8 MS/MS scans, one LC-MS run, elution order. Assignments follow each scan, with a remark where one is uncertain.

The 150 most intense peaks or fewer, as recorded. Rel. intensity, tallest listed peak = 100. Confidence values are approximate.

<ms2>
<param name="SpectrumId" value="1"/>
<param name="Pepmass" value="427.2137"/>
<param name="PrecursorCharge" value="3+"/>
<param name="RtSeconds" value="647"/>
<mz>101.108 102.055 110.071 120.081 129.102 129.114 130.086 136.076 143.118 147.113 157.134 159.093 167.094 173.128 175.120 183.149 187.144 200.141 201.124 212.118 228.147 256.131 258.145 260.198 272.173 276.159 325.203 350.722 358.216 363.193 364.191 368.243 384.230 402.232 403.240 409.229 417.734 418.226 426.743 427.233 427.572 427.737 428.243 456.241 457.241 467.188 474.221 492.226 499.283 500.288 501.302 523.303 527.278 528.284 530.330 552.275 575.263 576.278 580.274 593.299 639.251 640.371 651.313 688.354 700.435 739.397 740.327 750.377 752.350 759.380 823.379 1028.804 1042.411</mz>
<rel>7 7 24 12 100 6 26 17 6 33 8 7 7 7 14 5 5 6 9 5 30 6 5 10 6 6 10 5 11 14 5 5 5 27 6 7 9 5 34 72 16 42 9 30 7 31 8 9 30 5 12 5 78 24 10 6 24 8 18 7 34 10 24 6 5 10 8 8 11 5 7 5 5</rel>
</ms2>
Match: RAPMAIM[Oxidation]ESEK at M+1
Match probability: 0.99
Peak identities: 101.11 imm. K, 102.06 imm. E, 129.10 y1-18, 129.11 a1, 130.09 y1-17, 147.11 y1, 228.15 b2, 258.15 y2-18, 276.16 y2, 325.20 b3, 363.19 y3, 428.24 a4, 456.24 b4, 457.24 b4 M+1, 474.22 y4-18, 492.23 y4, 499.28 a5, 500.29 a5 M+1, 527.28 b5, 528.28 b5 M+1, 640.37 b6, 688.35 y6-64, 752.35 y6, 823.38 y7

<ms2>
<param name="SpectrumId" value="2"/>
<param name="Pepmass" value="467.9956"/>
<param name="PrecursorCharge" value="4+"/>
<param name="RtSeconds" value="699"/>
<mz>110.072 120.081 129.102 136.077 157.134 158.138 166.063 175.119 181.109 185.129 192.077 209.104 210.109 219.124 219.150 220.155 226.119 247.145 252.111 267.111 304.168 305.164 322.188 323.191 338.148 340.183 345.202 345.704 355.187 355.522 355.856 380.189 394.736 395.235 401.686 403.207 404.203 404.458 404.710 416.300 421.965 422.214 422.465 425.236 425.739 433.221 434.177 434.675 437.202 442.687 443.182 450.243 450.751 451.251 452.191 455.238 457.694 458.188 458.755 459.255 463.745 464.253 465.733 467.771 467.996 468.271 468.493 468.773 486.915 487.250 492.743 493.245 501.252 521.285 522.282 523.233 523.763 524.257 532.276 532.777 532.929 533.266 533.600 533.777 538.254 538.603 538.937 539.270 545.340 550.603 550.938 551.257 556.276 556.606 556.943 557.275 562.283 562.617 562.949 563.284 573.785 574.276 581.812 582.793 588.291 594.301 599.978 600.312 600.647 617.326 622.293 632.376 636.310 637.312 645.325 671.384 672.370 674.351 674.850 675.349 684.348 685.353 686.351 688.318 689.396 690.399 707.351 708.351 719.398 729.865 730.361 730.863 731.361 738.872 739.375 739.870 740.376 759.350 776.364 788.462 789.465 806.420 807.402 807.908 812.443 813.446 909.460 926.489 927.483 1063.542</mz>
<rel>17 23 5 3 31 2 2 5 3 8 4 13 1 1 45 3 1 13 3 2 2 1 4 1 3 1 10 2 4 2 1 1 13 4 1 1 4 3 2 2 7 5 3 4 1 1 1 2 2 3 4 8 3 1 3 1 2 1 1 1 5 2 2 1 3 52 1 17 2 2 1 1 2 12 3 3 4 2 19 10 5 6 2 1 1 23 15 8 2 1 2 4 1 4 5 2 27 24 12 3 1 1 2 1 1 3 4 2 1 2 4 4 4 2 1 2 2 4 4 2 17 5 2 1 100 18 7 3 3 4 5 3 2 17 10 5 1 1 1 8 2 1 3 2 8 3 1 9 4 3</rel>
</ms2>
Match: AIAHENAVHNKYAQFR
Match probability: 0.99
Peak identities: 110.07 imm. H, 120.08 imm. F, 136.08 imm. Y, 157.13 a2, 158.14 a2 M+1, 175.12 y1, 181.11 int(AH-28), 185.13 b2, 209.10 int(AH), 210.11 int(AH) M+1, 252.11 int(HN), 267.11 int(HE), 305.16 y2-17, 322.19 y2, 323.19 y2 M+1, 338.15 int(AHE), 355.19 y8^3, 355.52 y8^3 M+1, 355.86 y8^3 M+2, 404.20 y13^4, 404.46 y13^4 M+1, 404.71 y13^4 M+2, 421.97 y14^4, 422.21 int(NAVH), 433.22 y3-17, 450.24 y3, 452.19 int(AHEN), 455.24 y7-17^2, 463.75 y7^2, 468.00 prec^4, 521.29 y4, 523.76 y8-17^2, 532.28 y8^2, 532.78 y8^2 M+1, 538.60 y13^3, 538.94 y13^3 M+1, 539.27 y13^3 M+2, 562.28 y14^3, 562.62 y14^3 M+1, 562.95 y14^3 M+2, 563.28 y14^3 M+3, 581.81 y9^2, 599.98 y15^3, 600.31 y15^3 M+1, 600.65 y15^3 M+2, 617.33 y10^2, 636.31 b6, 637.31 b6 M+1, 674.35 y11^2, 674.85 b12^2, 675.35 b12^2 M+1, 684.35 y5, 685.35 y5 M+1, 686.35 y5 M+2, 707.35 b7, 708.35 b7 M+1, 729.87 y12-18^2, 730.36 y12-17^2, 730.86 y12-17^2 M+1, 731.36 y12-17^2 M+2, 738.87 y12^2, 739.38 y12^2 M+1, 739.87 y12^2 M+2, 740.38 y12^2 M+3, 806.42 b8, 807.40 y13^2, 807.91 y13^2 M+1, 812.44 y6, 813.45 y6 M+1, 909.46 y7-17, 926.49 y7, 1063.54 y8

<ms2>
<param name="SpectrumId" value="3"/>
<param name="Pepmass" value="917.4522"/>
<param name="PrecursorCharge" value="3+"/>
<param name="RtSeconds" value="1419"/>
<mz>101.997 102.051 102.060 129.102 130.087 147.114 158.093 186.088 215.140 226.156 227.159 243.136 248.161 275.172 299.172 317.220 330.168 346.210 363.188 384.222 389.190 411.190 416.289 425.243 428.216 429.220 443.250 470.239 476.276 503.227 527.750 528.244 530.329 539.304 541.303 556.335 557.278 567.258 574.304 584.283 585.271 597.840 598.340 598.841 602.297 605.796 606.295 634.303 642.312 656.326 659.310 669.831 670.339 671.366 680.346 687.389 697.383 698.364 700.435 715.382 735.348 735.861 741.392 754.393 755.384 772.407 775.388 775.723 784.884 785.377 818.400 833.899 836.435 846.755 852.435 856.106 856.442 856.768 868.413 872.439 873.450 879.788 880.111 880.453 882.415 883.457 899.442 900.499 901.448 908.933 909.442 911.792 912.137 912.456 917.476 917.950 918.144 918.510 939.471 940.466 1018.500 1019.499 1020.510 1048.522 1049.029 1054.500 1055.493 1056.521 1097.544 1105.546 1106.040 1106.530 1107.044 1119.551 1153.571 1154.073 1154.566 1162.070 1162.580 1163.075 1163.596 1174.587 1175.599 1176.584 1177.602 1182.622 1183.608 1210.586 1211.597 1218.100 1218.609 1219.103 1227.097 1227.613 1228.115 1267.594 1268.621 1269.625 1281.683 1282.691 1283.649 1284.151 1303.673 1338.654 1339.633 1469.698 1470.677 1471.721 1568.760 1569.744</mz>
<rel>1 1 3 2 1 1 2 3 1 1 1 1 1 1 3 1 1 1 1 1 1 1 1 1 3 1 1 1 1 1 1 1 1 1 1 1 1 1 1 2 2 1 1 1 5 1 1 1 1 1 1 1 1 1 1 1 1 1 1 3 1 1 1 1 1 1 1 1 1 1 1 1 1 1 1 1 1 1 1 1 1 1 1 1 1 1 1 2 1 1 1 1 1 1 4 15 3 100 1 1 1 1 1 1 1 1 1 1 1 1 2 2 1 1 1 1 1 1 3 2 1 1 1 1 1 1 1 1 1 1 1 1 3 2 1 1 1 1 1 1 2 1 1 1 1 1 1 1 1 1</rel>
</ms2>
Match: NALEIDANNKVVMAGGVDSH[Oxidation]SH[Oxidation]IAGAK
Match probability: 0.40
Also possible: other - 0.60
Peak identities: 129.10 y1-18, 130.09 y1-17, 147.11 y1, 158.09 a2, 186.09 b2, 275.17 y3, 299.17 b3, 346.21 y4, 411.19 b4-17, 428.22 b4, 429.22 b4 M+1, 470.24 y9^2, 527.75 y10^2, 541.30 b5, 605.80 y12^2, 606.30 y12^2 M+1, 634.30 y13^2, 656.33 b6, 669.83 y14^2, 698.36 b13-17^2, 735.35 y15^2, 784.88 y16^2, 852.44 y8, 911.79 prec-17^3, 939.47 y9, 940.47 y9 M+1, 1054.50 y10, 1105.55 y22^2, 1106.04 y22^2 M+1, 1153.57 y11, 1154.57 y11 M+1, 1162.07 y23^2, 1182.62 b11, 1210.59 y12, 1211.60 y12 M+1, 1218.10 y24-17^2, 1218.61 y24-17^2 M+1, 1219.10 y24-17^2 M+2, 1267.59 y13, 1281.68 b12, 1282.69 b12 M+1, 1338.65 y14, 1469.70 y15, 1568.76 y16

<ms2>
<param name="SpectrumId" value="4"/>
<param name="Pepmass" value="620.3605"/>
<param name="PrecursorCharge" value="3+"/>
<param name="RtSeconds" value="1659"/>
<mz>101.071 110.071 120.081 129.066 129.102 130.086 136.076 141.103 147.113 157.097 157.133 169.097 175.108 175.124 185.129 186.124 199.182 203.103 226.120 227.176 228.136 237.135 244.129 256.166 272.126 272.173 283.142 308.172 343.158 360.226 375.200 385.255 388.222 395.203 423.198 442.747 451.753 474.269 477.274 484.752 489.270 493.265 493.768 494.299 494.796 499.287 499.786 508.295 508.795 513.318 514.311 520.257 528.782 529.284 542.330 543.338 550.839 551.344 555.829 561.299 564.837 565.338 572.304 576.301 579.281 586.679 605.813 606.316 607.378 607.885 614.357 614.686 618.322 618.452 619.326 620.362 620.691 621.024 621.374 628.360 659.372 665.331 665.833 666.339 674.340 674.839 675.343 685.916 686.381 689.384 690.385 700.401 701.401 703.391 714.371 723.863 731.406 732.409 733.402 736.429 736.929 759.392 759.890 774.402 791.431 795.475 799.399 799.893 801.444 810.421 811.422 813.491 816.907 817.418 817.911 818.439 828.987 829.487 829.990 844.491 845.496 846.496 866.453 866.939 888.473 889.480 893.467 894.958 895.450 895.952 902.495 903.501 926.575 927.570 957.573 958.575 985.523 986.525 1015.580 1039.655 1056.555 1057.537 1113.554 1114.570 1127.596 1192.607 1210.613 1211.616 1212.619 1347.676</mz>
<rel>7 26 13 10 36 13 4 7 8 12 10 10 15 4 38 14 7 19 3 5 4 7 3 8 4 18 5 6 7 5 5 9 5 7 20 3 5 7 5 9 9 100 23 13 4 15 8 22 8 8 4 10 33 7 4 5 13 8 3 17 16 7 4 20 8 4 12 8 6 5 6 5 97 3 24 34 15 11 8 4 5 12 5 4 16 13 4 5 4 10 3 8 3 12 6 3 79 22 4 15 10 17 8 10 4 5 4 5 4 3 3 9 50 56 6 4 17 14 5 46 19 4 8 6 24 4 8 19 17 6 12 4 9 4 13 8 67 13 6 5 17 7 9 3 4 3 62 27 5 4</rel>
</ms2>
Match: unknown

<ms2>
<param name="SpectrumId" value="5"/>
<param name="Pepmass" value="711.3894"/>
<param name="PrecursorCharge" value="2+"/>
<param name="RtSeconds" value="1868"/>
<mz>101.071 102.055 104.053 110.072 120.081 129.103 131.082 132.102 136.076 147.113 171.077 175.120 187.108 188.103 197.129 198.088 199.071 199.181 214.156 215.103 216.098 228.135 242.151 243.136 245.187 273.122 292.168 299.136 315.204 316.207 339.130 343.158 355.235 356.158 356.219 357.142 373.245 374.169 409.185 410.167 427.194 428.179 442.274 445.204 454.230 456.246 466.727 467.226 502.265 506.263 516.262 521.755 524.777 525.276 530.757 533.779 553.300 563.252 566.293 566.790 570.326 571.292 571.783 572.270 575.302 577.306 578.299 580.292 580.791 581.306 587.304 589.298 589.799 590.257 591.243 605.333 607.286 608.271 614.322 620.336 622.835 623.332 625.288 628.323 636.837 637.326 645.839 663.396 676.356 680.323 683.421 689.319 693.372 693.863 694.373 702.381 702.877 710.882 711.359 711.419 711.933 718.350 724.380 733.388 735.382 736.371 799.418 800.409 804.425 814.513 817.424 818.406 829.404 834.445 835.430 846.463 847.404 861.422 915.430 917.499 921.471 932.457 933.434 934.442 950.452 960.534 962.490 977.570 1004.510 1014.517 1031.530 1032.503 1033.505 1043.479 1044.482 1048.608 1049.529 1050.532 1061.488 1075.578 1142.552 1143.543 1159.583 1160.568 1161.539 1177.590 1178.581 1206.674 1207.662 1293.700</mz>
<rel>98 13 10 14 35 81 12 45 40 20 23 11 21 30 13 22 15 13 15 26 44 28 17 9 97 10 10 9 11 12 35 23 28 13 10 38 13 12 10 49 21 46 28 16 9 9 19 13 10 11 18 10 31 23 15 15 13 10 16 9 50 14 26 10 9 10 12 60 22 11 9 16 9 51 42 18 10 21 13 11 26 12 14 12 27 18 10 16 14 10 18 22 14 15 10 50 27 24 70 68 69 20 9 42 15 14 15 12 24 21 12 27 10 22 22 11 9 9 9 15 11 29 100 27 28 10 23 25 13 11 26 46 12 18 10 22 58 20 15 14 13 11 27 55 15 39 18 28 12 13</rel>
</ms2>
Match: QSGTAYKVDVQLL
Match probability: 0.99
Peak identities: 101.07 a1, 132.10 y1, 136.08 imm. Y, 187.11 int(VD-28), 188.10 a2, 198.09 b2-18, 199.07 b2-17, 214.16 int(QL-28), 215.10 int(VD), 216.10 b2, 228.14 int(VQ), 242.15 int(QL), 245.19 y2, 273.12 b3, 292.17 int(YK), 355.24 y3-18, 356.16 b4-18, 356.22 y3-17, 357.14 b4-17, 373.25 y3, 374.17 b4, 427.19 b5-18, 428.18 b5-17, 445.20 b5, 456.25 int(DVQL), 466.73 b9-18^2, 467.23 b9-18^2 M+1, 506.26 int(YKVD), 516.26 b10-18^2, 580.29 b11-18^2, 580.79 b11-18^2 M+1, 589.30 b11^2, 589.80 b11^2 M+1, 590.26 b6-18, 591.24 b6-17, 608.27 b6, 636.84 b12-18^2, 637.33 b12-17^2, 645.84 b12^2, 702.38 prec-18^2, 702.88 prec-18^2 M+1, 718.35 b7-18, 736.37 b7, 814.51 y7, 817.42 b8-18, 818.41 b8-17, 835.43 b8, 932.46 b9-18, 933.43 b9-17, 934.44 b9-17 M+1, 950.45 b9, 960.53 y8-17, 977.57 y8, 1031.53 b10-18, 1032.50 b10-17, 1033.51 b10-17 M+1, 1048.61 y9, 1049.53 b10, 1050.53 b10 M+1, 1159.58 b11-18, 1160.57 b11-17, 1177.59 b11, 1206.67 y11, 1293.70 y12

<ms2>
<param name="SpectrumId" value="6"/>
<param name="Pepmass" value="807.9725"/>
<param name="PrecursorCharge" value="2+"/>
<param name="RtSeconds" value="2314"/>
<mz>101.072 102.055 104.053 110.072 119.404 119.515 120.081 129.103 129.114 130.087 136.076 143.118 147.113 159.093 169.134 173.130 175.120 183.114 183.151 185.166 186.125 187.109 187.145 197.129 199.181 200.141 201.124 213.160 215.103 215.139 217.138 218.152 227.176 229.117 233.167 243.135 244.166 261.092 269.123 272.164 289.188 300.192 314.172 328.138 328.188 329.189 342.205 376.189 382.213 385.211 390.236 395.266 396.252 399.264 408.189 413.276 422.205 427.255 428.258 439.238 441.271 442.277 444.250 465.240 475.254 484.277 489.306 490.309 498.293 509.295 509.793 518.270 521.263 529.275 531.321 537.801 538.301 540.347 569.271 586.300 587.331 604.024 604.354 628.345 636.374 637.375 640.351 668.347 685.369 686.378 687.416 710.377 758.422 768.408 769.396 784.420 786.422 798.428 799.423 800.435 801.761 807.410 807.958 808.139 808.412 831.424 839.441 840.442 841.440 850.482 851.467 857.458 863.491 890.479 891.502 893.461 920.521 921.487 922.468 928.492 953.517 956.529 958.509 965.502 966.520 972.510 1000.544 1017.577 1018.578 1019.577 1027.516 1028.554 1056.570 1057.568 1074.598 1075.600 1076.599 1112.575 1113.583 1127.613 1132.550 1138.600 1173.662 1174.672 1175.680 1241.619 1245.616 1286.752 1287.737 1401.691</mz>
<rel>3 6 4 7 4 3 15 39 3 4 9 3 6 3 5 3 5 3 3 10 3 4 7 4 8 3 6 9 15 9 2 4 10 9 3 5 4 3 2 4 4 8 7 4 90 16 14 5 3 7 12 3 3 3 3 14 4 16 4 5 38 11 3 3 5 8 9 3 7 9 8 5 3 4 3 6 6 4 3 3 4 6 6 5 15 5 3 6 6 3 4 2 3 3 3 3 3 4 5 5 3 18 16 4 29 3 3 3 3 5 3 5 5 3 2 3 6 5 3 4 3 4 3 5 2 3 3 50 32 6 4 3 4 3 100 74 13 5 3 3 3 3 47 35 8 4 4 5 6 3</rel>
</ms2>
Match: VDIIVGPGNIFVTAAK at M+1
Match probability: 0.99
Peak identities: 120.08 imm. F, 129.10 y1-18, 130.09 y1-17, 147.11 y1, 185.17 int(IV-28), 187.11 a2, 199.18 int(II-28), 200.14 y2-18, 201.12 y2-17, 213.16 int(IV), 215.10 b2, 218.15 y2, 227.18 int(II), 229.12 int(DI), 272.16 y3-17, 289.19 y3, 300.19 a3, 328.19 b3, 329.19 b3 M+1, 342.21 int(DII), 390.24 y4, 413.28 a4, 441.27 b4, 442.28 b4 M+1, 489.31 y5, 490.31 y5 M+1, 509.30 y10^2, 509.79 y10^2 M+1, 529.28 int(PGNIF), 537.80 y11^2, 538.30 y11^2 M+1, 587.33 y12^2, 628.35 int(PGNIFV), 636.37 y6, 637.38 y6 M+1, 920.52 y9, 1000.54 y10-17, 1017.58 y10, 1018.58 y10 M+1, 1019.58 y10 M+2, 1074.60 y11, 1075.60 y11 M+1, 1076.60 y11 M+2, 1173.66 y12, 1174.67 y12 M+1, 1175.68 y12 M+2, 1286.75 y13

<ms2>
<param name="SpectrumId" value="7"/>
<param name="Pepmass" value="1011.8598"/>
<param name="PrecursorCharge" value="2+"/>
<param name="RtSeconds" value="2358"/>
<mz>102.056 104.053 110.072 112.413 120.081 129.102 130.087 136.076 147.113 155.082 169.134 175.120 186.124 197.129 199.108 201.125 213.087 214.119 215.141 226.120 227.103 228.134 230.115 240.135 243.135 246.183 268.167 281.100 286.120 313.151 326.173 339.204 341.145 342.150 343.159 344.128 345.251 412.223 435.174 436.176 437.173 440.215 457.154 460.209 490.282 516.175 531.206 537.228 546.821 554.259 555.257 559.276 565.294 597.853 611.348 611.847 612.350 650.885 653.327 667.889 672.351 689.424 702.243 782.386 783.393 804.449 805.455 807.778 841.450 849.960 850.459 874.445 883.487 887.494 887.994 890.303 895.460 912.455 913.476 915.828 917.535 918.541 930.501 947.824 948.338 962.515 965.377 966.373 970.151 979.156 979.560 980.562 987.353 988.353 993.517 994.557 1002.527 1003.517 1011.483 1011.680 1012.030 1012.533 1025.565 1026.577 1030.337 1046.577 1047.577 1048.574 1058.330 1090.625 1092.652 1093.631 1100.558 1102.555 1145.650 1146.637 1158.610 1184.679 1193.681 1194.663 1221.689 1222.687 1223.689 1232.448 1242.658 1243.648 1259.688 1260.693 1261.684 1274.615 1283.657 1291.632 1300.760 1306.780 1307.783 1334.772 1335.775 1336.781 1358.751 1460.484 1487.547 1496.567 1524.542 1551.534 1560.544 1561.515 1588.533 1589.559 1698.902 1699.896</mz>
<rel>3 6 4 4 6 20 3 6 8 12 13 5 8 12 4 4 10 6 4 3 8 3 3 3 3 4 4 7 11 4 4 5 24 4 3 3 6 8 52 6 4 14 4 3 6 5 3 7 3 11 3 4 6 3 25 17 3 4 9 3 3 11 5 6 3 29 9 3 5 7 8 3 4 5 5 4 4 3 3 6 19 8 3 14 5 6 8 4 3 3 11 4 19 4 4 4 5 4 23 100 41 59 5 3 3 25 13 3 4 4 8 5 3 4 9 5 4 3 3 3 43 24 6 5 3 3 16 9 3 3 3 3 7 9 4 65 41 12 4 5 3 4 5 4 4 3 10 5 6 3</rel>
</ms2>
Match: unassigned

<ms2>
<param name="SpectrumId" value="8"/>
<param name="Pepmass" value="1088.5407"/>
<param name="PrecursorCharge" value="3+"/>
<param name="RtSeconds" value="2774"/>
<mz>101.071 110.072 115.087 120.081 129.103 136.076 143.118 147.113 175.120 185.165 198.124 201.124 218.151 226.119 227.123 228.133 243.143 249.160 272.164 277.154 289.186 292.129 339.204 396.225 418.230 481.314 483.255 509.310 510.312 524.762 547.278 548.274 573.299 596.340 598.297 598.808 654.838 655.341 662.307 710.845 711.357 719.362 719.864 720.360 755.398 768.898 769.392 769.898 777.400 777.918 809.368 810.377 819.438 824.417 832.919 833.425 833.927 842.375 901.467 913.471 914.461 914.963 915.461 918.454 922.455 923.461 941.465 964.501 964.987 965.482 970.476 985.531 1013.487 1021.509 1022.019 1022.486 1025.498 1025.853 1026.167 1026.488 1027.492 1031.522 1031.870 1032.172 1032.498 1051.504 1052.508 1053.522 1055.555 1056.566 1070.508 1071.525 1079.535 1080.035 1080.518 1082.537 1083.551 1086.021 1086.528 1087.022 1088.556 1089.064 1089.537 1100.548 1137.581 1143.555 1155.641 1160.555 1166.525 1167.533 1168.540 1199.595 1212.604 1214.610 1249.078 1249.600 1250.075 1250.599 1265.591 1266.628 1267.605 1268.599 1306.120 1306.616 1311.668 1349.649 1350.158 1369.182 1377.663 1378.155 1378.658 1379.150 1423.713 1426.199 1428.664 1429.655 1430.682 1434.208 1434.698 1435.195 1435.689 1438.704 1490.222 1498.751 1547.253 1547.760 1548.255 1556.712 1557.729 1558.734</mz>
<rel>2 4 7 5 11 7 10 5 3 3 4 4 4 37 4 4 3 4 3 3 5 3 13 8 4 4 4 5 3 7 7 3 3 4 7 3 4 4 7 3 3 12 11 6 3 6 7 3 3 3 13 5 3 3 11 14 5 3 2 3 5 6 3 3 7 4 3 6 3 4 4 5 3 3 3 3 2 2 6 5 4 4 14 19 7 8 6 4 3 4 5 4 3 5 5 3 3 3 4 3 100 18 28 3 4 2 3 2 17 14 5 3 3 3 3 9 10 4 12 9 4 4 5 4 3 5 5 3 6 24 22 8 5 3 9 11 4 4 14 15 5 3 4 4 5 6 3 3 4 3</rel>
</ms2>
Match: GLPQLGSLGSGN[Deamidated]HFLEVQYVDEIFDEEAAK
Match probability: 0.55
Also possible: GLPQLGSLGSGNHFLEVQYVDEIFDEEAAK at M+1 - 0.25; other - 0.20
Deamidation and a 13C precursor both add about 1 Da.
Peak identities, assuming the first: 101.07 imm. Q, 110.07 imm. H, 120.08 imm. F, 129.10 y1-18, 136.08 imm. Y, 143.12 a2, 147.11 y1, 201.12 y2-17, 218.15 y2, 272.16 y3-17, 289.19 y3, 339.20 int(LPQ), 396.23 b4, 418.23 y4, 481.31 a5, 483.26 int(PQLGS), 509.31 b5, 510.31 b5 M+1, 547.28 y5, 596.34 int(PQLGSL), 662.31 y6, 809.37 y7, 810.38 y7 M+1, 918.45 b18^2, 922.46 y8, 923.46 y8 M+1, 1051.50 y9, 1052.51 y9 M+1, 1082.54 b12, 1166.53 y10, 1167.53 y10 M+1, 1168.54 y10 M+2, 1249.60 y22^2, 1265.59 y11, 1306.12 y23^2, 1306.62 y23^2 M+1, 1349.65 y24^2, 1350.16 y24^2 M+1, 1378.16 y25^2, 1378.66 y25^2 M+1, 1379.15 y25^2 M+2, 1423.71 b26^2, 1426.20 y26-17^2, 1428.66 y12, 1429.66 y12 M+1, 1434.70 y26^2, 1435.20 y26^2 M+1, 1435.69 y26^2 M+2, 1490.22 y27-17^2, 1547.25 y28^2, 1547.76 y28^2 M+1, 1548.26 y28^2 M+2, 1556.71 y13, 1557.73 y13 M+1, 1558.73 y13 M+2

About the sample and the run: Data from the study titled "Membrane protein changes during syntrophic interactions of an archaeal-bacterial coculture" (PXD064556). The study covers Nitratidesulfovibrio vulgaris str. Hildenborough and Methanococcus maripaludis S2. Experimental condition: treatment: monoculture; material: whole cells; medium: CCMA medium, anaerobic, 37 °C; time: stationary phase. The digestion used trypsin. MS/MS on Orbitrap Exploris 480, fragmentation by HCD.